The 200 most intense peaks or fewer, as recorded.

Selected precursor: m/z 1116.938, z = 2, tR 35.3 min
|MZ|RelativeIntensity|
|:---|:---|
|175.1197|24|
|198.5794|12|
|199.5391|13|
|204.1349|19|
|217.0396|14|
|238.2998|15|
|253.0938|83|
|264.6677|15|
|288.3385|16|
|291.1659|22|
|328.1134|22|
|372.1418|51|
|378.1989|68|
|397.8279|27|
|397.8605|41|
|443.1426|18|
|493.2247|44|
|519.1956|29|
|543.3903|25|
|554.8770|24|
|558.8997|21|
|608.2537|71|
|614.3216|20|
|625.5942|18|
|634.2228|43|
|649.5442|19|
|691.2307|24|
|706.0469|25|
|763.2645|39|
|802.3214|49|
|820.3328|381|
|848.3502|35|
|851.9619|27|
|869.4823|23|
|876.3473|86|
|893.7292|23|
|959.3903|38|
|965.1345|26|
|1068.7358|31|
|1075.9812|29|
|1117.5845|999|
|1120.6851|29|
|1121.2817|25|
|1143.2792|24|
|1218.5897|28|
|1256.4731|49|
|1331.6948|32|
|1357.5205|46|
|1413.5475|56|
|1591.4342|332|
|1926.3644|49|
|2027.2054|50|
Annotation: 820.3328 = y8, 876.3473 = b7, 253.0938 = b2, 608.2537 = y6, 378.1989 = y4, 1413.5475 = b11, 372.1418 = b3-H2O, 1256.4731 = y11, 802.3214 = y8-H2O, 1357.5205 = y12, 493.2247 = y5, 634.2228 = b5, 763.2645 = b6, 959.3903 = b8-H2O, 848.3502 = a7, 519.1956 = b4, 328.1134 = PDD internal, 291.1659 = y3, 204.1349 = y2, 443.1426 = PDDD internal
Call: HDHEDELTFC(cam)EPDDDSSGK
How sure: 99%
Other candidates: none close
Modified residues: carbamidomethylation on C10
Intensity explained: 37%
Bonds covered: 12 of 18
From protein: Putative endoplasmic reticulum oxidoreductin 1 (ERO1) (A0A3Q0KKU1)
Organism: Schistosoma mansoni
Measured neutral mass: 2231.861 Da
Stretches of unproven order: H1-D2, H3-E4, F9-E11, P12-D13, G18-K19

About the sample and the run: Taxon: Schistosoma mansoni. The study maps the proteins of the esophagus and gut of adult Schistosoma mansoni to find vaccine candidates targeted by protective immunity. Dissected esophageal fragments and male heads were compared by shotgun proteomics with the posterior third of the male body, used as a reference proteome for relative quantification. Conditions of this sample: material: esophageal fragment; time: adult, 45 days after mouse infection. Proteolysis: trypsin.